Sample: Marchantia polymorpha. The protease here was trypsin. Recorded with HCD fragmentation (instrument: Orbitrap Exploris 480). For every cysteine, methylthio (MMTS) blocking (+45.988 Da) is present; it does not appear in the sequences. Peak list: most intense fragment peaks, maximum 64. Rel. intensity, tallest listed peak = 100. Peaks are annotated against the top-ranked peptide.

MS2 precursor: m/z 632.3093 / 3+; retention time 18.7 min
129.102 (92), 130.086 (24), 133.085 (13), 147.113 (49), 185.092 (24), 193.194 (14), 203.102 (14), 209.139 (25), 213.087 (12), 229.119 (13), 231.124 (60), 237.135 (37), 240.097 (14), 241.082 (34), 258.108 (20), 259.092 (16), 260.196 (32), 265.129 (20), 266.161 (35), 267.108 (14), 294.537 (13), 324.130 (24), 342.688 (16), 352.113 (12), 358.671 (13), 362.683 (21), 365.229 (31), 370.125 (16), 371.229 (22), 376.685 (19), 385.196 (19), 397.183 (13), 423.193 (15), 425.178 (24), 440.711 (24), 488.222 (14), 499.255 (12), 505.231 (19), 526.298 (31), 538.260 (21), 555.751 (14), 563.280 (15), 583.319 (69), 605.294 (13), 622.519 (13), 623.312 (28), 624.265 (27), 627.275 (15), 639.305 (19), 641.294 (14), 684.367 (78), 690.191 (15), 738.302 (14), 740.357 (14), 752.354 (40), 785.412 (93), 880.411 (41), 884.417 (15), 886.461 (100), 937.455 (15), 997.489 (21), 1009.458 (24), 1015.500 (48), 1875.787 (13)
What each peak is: 147.113 is y1+ +K; 260.196 is y2+ +L; 526.298 is y4+ +HE; 583.319 is y5+ +G; 684.367 is y6+ +T; 342.688 is y6++; 785.412 is y7+ +T; 886.461 is y8+ +T; 1015.500 is y9+ +E; 266.161 is b2+ +KH; 365.229 is b3+ +V; 623.312 is b5+ +EE; 752.354 is b6+ +E; 376.685 is b6++; 880.411 is b7+ +Q; 440.711 is b7++; 1009.458 is b8+ +E; 505.231 is b8++; 555.751 is b9++ +T; 129.102 is y1-H2O+; 130.086 is y1-NH3+; 371.229 is y3-H2O+; 997.489 is y9-H2O+; 499.255 is y9-H2O++; 563.280 is y10-H2O++; 185.092 is int(TT-H2O); 203.102 is int(TT); 209.139 is int(HV-CO); 229.119 is int(VE); 237.135 is int(HV); 240.097 is int(EQ-H2O); 241.082 is int(EE-H2O); 258.108 is int(EQ); 259.092 is int(EE); 267.108 is int(HE); 324.130 is int(GHE); 397.183 is int(TTGH); 425.178 is int(TGHE)
Candidate: KHVEEEQETTTGHELK (99%)
PTMs: none | Molecular formula: C79H127N23O31 | Calculated mass: 1893.9068 Da | Intensity explained: 74% | Bonds covered: 12 of 15 | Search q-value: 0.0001 | Source protein: Uncharacterized protein (AXG93_4360s1130, A0A176W1C0) | Position in protein: 225-240 | Taxon: Marchantia polymorpha | Neutral mass: 1893.906 Da